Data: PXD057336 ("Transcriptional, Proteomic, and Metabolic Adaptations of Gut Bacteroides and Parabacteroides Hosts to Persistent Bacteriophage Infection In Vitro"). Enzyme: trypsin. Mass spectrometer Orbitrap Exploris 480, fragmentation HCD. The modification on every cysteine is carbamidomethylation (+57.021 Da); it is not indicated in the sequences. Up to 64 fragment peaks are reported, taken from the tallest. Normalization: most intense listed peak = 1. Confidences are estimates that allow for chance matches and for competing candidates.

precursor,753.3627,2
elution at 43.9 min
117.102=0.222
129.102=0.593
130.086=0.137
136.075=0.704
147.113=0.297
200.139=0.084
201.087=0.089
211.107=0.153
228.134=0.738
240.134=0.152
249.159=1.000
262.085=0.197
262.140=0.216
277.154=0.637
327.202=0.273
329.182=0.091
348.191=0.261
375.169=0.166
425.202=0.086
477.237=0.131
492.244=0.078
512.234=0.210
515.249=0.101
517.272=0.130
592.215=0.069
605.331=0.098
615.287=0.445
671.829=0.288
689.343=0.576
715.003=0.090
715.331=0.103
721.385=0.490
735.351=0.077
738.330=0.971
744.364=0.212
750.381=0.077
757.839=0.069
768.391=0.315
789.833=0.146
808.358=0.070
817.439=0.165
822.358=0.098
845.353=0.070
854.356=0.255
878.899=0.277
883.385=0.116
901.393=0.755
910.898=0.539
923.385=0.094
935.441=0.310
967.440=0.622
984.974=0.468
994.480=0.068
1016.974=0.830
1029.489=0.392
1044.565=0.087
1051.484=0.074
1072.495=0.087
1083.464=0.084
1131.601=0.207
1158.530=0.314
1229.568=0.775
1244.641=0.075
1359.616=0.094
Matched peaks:
| m/z | ion |
|---|---|
| 129.102 | y1-H2O |
| 130.086 | y1-NH3 |
| 136.075 | immonium Y |
| 147.113 | y1 |
| 201.087 | AE internal |
| 249.159 | a2 |
| 262.140 | y2 |
| 277.154 | b2 |
| 329.182 | AEK internal |
| 348.191 | b3 |
| 425.202 | y3 |
| 477.237 | b4 |
| 492.244 | AEKY internal |
| 512.234 | y4 |
| 515.249 | y8^2 |
| 605.331 | b5 |
| 615.287 | y10^2 |
| 671.829 | y11^2 |
| 738.330 | y6 |
| 750.381 | b6-H2O |
| 768.391 | b6 |
| 883.385 | y7-H2O |
| 901.393 | y7 |
| 994.480 | b8 |
| 1029.489 | y8 |
| 1158.530 | y9 |
| 1229.568 | y10 |
| 1359.616 | b11 |
Matches: {"YLAEKYPESYDK": "99%"}
Modifications: none
Monoisotopic mass: 1504.7086 Da
Share of listed intensity explained: 53%
Backbone bonds with an ion: 10 of 11
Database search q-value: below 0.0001
Precursor neutral mass: 1504.711 Da
Order not shown by the fragments: P7-E8
Another precursor seems to contribute: M[Oxidation]NLSNLKPAEGSTK/2 at m/z 753.38, with b2 262.085, b3 375.169, y7 689.343, y8 817.439, y10 1044.565, y11 1131.601